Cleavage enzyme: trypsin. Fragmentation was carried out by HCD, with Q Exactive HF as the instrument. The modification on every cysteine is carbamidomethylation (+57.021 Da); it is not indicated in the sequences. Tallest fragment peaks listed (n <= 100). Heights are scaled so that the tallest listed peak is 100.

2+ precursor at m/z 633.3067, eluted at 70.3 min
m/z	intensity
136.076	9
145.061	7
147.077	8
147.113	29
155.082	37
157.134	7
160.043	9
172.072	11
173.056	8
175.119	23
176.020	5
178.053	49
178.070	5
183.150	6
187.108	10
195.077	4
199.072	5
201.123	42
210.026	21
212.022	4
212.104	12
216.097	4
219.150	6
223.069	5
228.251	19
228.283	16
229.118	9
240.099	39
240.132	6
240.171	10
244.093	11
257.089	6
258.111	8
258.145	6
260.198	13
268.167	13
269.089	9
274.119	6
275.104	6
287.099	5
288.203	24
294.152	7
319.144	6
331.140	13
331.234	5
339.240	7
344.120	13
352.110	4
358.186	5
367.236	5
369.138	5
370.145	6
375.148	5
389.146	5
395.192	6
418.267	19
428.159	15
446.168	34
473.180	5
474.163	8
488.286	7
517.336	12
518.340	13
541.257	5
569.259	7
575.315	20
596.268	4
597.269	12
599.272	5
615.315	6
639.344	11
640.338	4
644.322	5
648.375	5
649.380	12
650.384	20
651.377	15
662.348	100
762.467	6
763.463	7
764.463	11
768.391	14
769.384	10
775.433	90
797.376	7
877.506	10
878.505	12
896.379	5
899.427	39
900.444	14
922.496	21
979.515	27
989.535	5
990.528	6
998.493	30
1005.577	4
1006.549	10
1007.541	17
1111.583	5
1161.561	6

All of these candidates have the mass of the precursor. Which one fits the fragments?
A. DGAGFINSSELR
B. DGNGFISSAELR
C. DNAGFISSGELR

Answer B: DGNGFISSAELR. b and y ions matched to peaks: 4 for A, 11 for B and 2 for C.

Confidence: probable
Peak annotations: 175.119 y1 +R; 288.203 y2 +L; 488.286 y4 +AE; 575.315 y5 +S; 662.348 y6 +S; 775.433 y7 +I; 922.496 y8 +F; 979.515 y9 +G; 173.056 b2 +DG; 287.099 b3 +N; 344.120 b4 +G; 269.089 b3-H2O; 473.180 b5-H2O; 474.163 b5-NH3; 145.061 a2